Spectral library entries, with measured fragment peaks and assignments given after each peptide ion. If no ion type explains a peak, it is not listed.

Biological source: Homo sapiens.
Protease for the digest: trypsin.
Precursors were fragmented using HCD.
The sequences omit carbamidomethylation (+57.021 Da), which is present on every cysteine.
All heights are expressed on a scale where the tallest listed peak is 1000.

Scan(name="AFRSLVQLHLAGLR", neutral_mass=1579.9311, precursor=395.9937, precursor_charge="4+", peakList=[(110.073,468,"imm H"),(120.082,234,"imm F"),(158.094,72,"y1-NH3"),(175.121,267,"y1"),(191.120,134,"a2"),(223.158,147,"int. LH-CO"),(228.137,136,"int. VQ"),(251.153,285,"int. LH"),(304.180,74,"int. FR"),(333.709,250,"y6^2+"),(345.228,260,"y3"),(375.218,130,"b3"),(416.266,901,"y4"),(445.771,152,"y8-NH3^2+"),(462.250,219,"b4"),(529.351,1000,"y5"),(547.341,315,"a5"),(575.335,541,"b5"),(666.411,664,"y6"),(674.404,77,"b6"),(779.497,197,"y7")])
Estimated probability: 0.99

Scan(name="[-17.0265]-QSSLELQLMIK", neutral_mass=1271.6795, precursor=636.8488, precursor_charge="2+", peakList=[(129.103,617,"y1-H2O"),(130.086,224,"y1-NH3"),(147.113,429,"y1"),(173.129,520,"int. SL-CO"),(201.124,322,"int. SL"),(215.139,106,"int. LE-CO"),(242.150,203,"int. LQ"),(243.134,192,"int. LE"),(260.198,302,"y2"),(330.166,129,"int. SLE"),(355.234,179,"int. LQL"),(371.193,724,"a4"),(373.190,112,"int. QLM"),(381.177,218,"b4-H2O"),(391.239,349,"y3"),(399.189,484,"b4"),(484.275,97,"int. LELQ"),(486.273,115,"int. LQLM"),(504.323,398,"y4"),(528.231,372,"b5"),(615.350,122,"y5-NH3"),(632.380,434,"y5"),(641.316,132,"b6"),(745.465,1000,"y6"),(874.507,681,"y7"),(882.457,170,"b8")])
Estimated probability: 0.99

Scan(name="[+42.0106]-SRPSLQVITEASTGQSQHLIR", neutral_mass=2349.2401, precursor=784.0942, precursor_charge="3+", peakList=[(175.121,848,"y1"),(286.156,174,"b2"),(288.207,248,"y2"),(401.292,194,"y3"),(405.732,249,"b7^2+"),(462.276,346,"b8^2+"),(469.769,188,"y8^2+"),(503.795,339,"b9-H2O^2+"),(512.800,380,"b9^2+"),(520.292,173,"y9^2+"),(538.354,246,"y4"),(563.813,211,"y10^2+"),(568.316,518,"b10-H2O^2+"),(599.333,168,"y11^2+"),(612.842,216,"b11^2+"),(711.390,375,"b6"),(753.452,292,"y6"),(778.093,624,"parent-H2O^3+"),(778.427,1000,"parent-NH3^3+"),(810.459,574,"b7"),(923.548,396,"b8"),(938.529,501,"y8"),(975.503,190,"b18^2+"),(1033.067,198,"y19^2+"),(1039.580,293,"y9"),(1088.590,301,"b20^2+"),(1126.611,442,"y10"),(1197.647,226,"y11")])
Estimated probability: 0.99

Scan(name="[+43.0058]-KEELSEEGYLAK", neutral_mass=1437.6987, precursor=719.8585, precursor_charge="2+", peakList=[(102.055,131,"imm E"),(129.102,362,"y1-H2O"),(130.086,156,"y1-NH3"),(136.076,140,"imm Y"),(144.113,238,"a1"),(147.113,224,"y1"),(201.123,225,"y2-NH3"),(218.150,347,"y2"),(259.092,110,"int. EE"),(284.124,1000,"b2-NH3"),(301.152,234,"b2"),(331.234,224,"y3"),(413.166,562,"b3-NH3"),(430.190,140,"b3"),(551.320,272,"y5"),(680.361,212,"y6"),(809.403,206,"y7"),(896.435,966,"y8"),(1009.520,523,"y9"),(1138.560,550,"y10")])
Estimated probability: 0.98